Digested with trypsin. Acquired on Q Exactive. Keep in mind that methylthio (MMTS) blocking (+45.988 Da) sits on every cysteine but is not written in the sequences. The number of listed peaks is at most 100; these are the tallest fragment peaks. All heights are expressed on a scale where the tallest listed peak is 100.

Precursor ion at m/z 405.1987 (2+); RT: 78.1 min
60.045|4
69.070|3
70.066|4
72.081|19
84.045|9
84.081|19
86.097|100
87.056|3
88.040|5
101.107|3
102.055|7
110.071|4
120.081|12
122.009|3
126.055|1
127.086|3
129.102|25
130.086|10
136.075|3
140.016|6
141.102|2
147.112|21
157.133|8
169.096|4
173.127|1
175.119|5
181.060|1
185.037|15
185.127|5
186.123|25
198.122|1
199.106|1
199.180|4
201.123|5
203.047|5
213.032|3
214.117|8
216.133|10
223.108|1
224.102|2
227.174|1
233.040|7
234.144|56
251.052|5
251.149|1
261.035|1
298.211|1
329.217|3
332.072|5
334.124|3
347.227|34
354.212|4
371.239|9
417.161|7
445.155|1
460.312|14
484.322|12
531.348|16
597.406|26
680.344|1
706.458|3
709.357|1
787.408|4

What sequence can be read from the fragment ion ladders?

In neutral form, the 2+ precursor at m/z 405.1987 has a mass of 808.383 Da.

Start at 19.018 (water plus a proton) and follow the y series from the C-terminus:
y1 147.112: +128.094 = K
y2 234.144: +87.032 = S
y3 347.227: +113.083 = L/I
y4 460.312: +113.085 = L/I
y5 531.348: +71.036 = A
y6 680.344: +148.996 = C(+45.99)
Final y -> MH+: 129.05 = E

Calculated mass 808.382 Da; matched peptide ECALISK. These steps cannot tell L from I.

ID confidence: confident
Fragment ions: {"y1": 147.112, "y2": 234.144, "y3": 347.227, "y4": 460.312, "y5": 531.348, "y6": 680.344, "y1-H2O": 129.102, "y1-NH3": 130.086, "y2-H2O": 216.133, "y3-H2O": 329.217, "b2-H2O": 261.035, "b3-H2O": 332.072, "b4-H2O": 445.155, "a1": 102.055, "a2": 251.052, "int. AL-CO": 157.133, "int. IS-CO": 173.127, "int. AL": 185.127, "int. LI-CO": 199.180, "int. IS": 201.123, "int. LI": 227.174, "int. ALI": 298.211, "int. CAL": 334.124, "immonium S": 60.045, "immonium E-H2O": 84.045, "immonium K-NH3": 84.081, "immonium L/I": 86.097, "immonium K": 101.107}